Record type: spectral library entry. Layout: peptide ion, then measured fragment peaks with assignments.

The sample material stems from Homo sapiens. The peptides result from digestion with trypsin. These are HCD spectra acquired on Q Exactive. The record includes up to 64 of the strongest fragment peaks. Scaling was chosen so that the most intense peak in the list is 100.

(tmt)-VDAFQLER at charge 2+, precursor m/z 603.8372
120.078: 3
120.081: 43 imm. F
158.092: 15 y(1)-NH3
173.149: 5
175.112: 4
175.119: 99 y(1)
186.153: 5
188.160: 6
197.129: 4
215.139: 4 internal-LE-CO
224.139: 3
230.170: 89 cleaved tag
232.140: 3
243.134: 3 internal-LE
248.181: 22
269.124: 18
276.134: 15 internal-FQ
286.139: 3
287.134: 12 y(2)-NH3
301.243: 34 a(1)
304.161: 6 y(2)
319.145: 4
329.238: 20 b(1)
334.139: 5 internal-DAF
347.172: 3 internal-AFQ
351.319: 3
365.233: 3
376.275: 19
392.344: 3
400.219: 13 y(3)-NH3
412.209: 3
417.245: 5 y(3)
420.698: 3
444.266: 71 b(2)
462.198: 6 internal-DAFQ
487.304: 4 a(3)
515.302: 87 b(3)
528.277: 4 y(4)-NH3
560.710: 3
594.831: 4 p-H2O^2
619.306: 4
634.375: 12 a(4)
651.225: 4
662.371: 81 b(4)
679.396: 11
682.443: 4
692.374: 6 y(5)
746.382: 5 y(6)-NH3
762.435: 20 a(5)
763.409: 100 y(6)
790.429: 86 b(5)
858.492: 6
875.522: 4 a(6)
878.434: 35 y(7)
903.515: 13 b(6)
977.504: 16
1032.553: 14 b(7)
1034.527: 6
1048.542: 53
1051.550: 28
1052.549: 83
1071.109: 4
1141.358: 5
1213.760: 4
Confidence: secure, 99%

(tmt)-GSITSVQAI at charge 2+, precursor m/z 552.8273
120.081: 4
132.102: 22 y(1)
136.076: 5
153.066: 4
154.097: 5
155.081: 6
157.134: 7
159.092: 5
159.113: 6 internal-SV-CO
172.108: 4 internal-QA-CO
175.119: 7
182.092: 5
187.108: 4 internal-SV
187.124: 5
188.160: 2
200.103: 4 internal-QA
201.124: 6 internal-SI
203.139: 11 y(2)
228.134: 7 internal-VQ
229.118: 2
230.160: 6
230.170: 20 cleaved tag
235.119: 5
248.181: 15
262.151: 2
285.676: 9
287.191: 4 b(1)
313.188: 9 y(3)-H2O
320.187: 24
329.191: 9
346.229: 2 a(2)
355.723: 2
357.542: 2
374.224: 26 b(2)
376.276: 9
424.237: 8
433.297: 5
459.314: 12 a(3)
487.274: 2
487.308: 38 b(3)
496.262: 2
535.808: 2
544.330: 6
544.365: 4
546.383: 8
560.360: 6 a(4)
570.344: 21 b(4)-H2O
588.355: 44 b(4)
613.351: 2
629.381: 2
631.360: 5
639.367: 8
647.392: 19 a(5)
657.377: 84 b(5)-H2O
674.390: 2
675.388: 100 b(5)
728.452: 7
746.459: 17 a(6)
756.445: 14 b(6)-H2O
774.455: 25 b(6)
791.482: 6
902.514: 10 b(7)
928.535: 2
973.558: 1 b(8)
Confidence: secure, 99%

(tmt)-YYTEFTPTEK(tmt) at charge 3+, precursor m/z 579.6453
120.081: 60 imm. F
136.076: 15 imm. Y
159.092: 4
171.113: 12 internal-TP-CO
175.119: 10
175.156: 3
181.097: 7 internal-TP-H2O
186.091: 4
188.160: 4
193.097: 3
199.108: 9 internal-TP
221.092: 3
221.129: 2 internal-FT-CO
230.170: 53 cleaved tag
235.119: 3
248.181: 19
249.123: 3 internal-FT
310.140: 2
313.129: 3
320.170: 4
343.207: 3 y(4)-H2O^2
343.255: 6
345.198: 2
352.213: 18 y(4)^2
365.239: 14 a(1)
376.276: 44 y(1)
393.234: 34 b(1)
399.209: 6
414.291: 8
454.253: 6
463.260: 5
487.306: 7 y(2)-H2O
498.278: 9
505.319: 46 y(2)
528.301: 8 a(2)
542.351: 10
556.297: 28 b(2)
562.340: 3
588.358: 8 y(3)-H2O
606.366: 61 y(3)
608.352: 2
613.317: 5
616.350: 20
629.313: 14
639.334: 17 b(3)-H2O
657.345: 31 b(3)
676.389: 3
685.409: 4 y(4)-H2O
703.419: 58 y(4)
727.919: 3
737.420: 3
742.360: 6
758.392: 26 a(4)
768.376: 12 b(4)-H2O
785.403: 9
786.387: 100 b(4)
881.471: 6
905.462: 15 a(5)
925.509: 6
933.456: 23 b(5)
1006.506: 4 a(6)
1010.526: 10
1016.493: 4 b(6)-H2O
1034.505: 4 b(6)
Confidence: secure, 99%